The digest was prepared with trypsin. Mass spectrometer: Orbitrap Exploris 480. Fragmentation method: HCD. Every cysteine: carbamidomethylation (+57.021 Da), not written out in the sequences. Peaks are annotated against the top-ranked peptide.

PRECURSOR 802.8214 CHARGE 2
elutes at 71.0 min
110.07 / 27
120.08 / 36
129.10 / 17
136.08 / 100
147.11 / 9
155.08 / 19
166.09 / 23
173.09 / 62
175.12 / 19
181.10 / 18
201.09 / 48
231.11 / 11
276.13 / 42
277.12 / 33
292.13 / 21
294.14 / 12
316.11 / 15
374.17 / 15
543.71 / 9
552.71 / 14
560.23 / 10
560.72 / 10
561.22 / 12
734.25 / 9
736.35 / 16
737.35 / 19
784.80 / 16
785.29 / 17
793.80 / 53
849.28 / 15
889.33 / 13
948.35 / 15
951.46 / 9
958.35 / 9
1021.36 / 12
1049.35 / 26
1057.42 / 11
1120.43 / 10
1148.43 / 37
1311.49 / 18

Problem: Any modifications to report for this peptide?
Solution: Negative.

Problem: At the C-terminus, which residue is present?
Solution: Phenylalanine (F).

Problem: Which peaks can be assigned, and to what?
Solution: 166.09 = y1 +F; 294.14 = y2 +Q; 201.09 = b2 +AE; 316.11 = b3 +D; 889.33 = b8; 1049.35 = b9 +C; 1148.43 = b10 +V; 1311.49 = b11 +Y; 276.13 = y2-H2O; 277.12 = y2-NH3; 173.09 = a2; 1021.36 = a9; 1120.43 = a10; 292.13 = internal YQ; 560.23 = internal YHCV; 110.07 = immonium H; 120.08 = immonium F; 136.08 = immonium Y

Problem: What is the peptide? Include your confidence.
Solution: AEDSGEYHCVYQF (99%)

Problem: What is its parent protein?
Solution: Neuroplastin (NPTN, A0A3Q1LL79), residues 210 to 222.

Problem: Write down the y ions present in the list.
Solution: y1 and y2.

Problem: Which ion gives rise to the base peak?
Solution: m/z 136.08 is immonium Y: the immonium ion of tyrosine.

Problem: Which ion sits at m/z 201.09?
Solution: Peak at m/z 201.09, assigned b2: the first 2 residues (AE), charge 1+.